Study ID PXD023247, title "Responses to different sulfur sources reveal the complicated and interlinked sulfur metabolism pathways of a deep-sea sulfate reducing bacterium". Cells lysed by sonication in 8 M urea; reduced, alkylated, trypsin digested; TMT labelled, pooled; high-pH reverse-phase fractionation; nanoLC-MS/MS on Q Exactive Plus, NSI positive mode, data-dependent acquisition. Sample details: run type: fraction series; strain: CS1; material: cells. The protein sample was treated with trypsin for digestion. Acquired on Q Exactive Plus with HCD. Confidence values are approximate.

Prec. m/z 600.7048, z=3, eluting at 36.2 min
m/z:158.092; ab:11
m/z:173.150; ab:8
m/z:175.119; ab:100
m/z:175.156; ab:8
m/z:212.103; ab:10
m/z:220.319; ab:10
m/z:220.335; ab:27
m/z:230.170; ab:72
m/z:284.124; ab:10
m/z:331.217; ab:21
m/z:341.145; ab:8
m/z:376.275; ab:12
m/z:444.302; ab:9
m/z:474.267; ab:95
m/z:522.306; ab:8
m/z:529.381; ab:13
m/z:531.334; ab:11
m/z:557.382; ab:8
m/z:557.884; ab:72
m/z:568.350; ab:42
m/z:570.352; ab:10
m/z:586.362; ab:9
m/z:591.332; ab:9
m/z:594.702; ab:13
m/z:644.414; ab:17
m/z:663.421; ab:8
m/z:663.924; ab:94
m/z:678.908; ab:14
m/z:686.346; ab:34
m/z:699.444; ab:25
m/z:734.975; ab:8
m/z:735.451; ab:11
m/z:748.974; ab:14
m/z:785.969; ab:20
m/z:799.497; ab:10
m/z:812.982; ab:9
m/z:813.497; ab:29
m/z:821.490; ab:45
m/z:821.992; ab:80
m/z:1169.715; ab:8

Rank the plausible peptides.
1. [TMT6plex]-TLSIIK[TMT6plex]PDAVER: very high

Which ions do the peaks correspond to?
158.092 (y_1-17) | 175.119 (y_1) | 230.170 (cleaved tag) | 284.124 (PDA internal) | 331.217 (b_1) | 444.302 (b_2) | 474.267 (y_4) | 522.306 (y_7(2+)) | 531.334 (b_3) | 557.884 (b_6(2+)) | 594.702 (p-18(3+)) | 644.414 (b_4) | 663.924 (b_8(2+)) | 678.908 (y_10(2+)) | 686.346 (y_6) | 699.444 (b_9(2+)) | 735.451 (y_11(2+)) | 748.974 (b_10(2+)) | 813.497 (b_11(2+))

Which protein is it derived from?
Nucleoside diphosphate kinase (ndk, A0A6P1ZEC6), residues 5 to 16.

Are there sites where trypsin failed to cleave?
Count: 0.